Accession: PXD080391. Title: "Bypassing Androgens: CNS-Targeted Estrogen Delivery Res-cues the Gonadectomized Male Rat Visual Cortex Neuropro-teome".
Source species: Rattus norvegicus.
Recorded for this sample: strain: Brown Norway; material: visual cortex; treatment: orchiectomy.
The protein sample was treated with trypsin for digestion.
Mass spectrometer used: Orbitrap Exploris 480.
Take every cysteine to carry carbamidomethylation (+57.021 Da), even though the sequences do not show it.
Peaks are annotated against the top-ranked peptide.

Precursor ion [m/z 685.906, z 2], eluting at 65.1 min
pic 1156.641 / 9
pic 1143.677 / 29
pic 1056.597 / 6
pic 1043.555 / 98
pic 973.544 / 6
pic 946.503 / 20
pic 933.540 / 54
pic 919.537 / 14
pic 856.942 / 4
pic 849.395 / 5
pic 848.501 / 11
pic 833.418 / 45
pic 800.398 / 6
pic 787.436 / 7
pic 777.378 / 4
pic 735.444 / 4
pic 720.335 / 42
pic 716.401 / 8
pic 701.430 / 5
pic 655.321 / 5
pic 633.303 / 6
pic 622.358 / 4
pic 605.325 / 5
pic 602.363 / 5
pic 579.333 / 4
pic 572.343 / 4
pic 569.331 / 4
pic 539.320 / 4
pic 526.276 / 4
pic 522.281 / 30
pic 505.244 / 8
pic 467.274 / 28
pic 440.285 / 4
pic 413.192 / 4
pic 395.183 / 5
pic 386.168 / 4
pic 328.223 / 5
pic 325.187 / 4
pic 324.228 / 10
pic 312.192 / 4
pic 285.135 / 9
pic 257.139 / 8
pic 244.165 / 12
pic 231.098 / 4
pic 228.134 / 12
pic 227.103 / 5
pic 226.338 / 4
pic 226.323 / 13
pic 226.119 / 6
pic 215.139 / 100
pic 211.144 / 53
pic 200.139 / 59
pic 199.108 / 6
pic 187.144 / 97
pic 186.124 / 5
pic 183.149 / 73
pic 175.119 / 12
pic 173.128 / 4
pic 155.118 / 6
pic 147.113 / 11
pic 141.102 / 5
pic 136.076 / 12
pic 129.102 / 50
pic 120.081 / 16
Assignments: y1 +K at 147.113; y5 at 622.358; y6 +L at 735.444; y8 +PT at 933.540; y8²⁺ at 467.274; y10 +PI at 1143.677; y10²⁺ at 572.343; b2 +NI at 228.134; b3 +P at 325.187; y1-H2O at 129.102; y5-NH3 at 605.325; a2 at 200.139; IPT internal at 312.192; IPI internal at 324.228; PTLK internal at 440.285; PTLKE internal at 569.331; PTLKEF internal at 716.401; imm F at 120.081
Likeliest peptide: NIPIPTLKEFAK (99%)
Modifications: none
Intensity explained: 28%
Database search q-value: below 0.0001
Species: Rattus norvegicus
Order not fixed by the main ion series: N1-I2, P5-T6, K8-A11
Further peaks fit a co-eluting peptide: HFQLEQDKPEEQTAHAFVNVLTR [z=4] - y1 at 175.119; b2 at 285.135; b3 at 413.192; b4 at 526.276; y5 at 602.363; b5 at 655.321; y6 at 701.430; y7 at 848.501; y8 at 919.537; y9 at 1056.597